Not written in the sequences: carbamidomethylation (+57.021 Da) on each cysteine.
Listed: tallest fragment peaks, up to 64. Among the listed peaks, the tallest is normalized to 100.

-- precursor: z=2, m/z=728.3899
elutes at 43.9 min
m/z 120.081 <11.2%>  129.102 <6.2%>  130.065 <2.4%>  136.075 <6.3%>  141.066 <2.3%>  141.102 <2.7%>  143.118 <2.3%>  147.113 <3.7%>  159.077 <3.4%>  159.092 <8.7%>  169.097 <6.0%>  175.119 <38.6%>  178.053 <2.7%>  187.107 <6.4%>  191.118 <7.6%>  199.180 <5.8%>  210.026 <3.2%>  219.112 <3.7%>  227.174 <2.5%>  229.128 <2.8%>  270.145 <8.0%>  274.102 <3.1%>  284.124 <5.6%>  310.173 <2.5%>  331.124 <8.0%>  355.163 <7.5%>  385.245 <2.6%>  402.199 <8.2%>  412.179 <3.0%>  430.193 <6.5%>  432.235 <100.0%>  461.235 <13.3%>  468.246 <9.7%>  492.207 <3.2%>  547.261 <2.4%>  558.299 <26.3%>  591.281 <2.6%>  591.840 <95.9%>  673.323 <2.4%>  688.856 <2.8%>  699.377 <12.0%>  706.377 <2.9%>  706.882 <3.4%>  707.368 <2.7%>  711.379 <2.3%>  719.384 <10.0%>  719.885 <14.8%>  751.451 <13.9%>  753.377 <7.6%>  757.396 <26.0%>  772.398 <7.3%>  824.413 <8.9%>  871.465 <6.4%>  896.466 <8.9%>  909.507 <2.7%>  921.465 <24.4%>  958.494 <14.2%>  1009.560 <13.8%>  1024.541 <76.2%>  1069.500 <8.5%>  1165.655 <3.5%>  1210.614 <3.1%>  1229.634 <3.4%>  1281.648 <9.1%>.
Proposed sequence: GTDGVLRPLDWAR [confident]
Molecular formula: C64H102N20O19 | Calculated mass: 1454.7630 Da | Precursor error: +1.5 ppm | Intensity explained: 64% | Bond coverage: 9 of 12 | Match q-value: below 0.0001 | From protein: Ribonucleoside-diphosphate reductase (RAM_14635, A0A9R0U8C9) | Organism: Amycolatopsis mediterranei | Measured neutral mass: 1454.765 Da
Fragment assignments:
b2-18	141.07
b2	159.08
W immonium	159.09
y1	175.12
y2-17	229.13
b3	274.10
b4	331.12
a5	402.20
b5-18	412.18
b5	430.19
y3	432.24
y4	547.26
y10^2	591.84
b7	699.38
precursor-18^2	719.38
precursor-18^2 M+1	719.89
y6	757.40
y7-17	896.47
b9	909.51
y8-17	1009.56
b10	1024.54
y10-17	1165.66
b11	1210.61
b12	1281.65
Probably co-isolated: AFSDAVENDTDVPADAVSAYK, 3+, precursor 729.00. Ions: y1 147.11, b2 219.11, y2 310.17, y4 468.25, b5 492.21, b6 591.28, y7 753.38, y8 824.41, y9 921.47

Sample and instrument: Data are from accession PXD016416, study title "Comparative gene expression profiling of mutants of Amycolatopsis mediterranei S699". The sample material stems from Amycolatopsis mediterranei S699. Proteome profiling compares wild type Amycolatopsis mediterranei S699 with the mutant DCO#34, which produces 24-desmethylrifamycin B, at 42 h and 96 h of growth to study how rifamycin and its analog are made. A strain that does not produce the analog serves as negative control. Recorded for this sample: material: cells. Enzyme: trypsin. Instrument used: Q Exactive.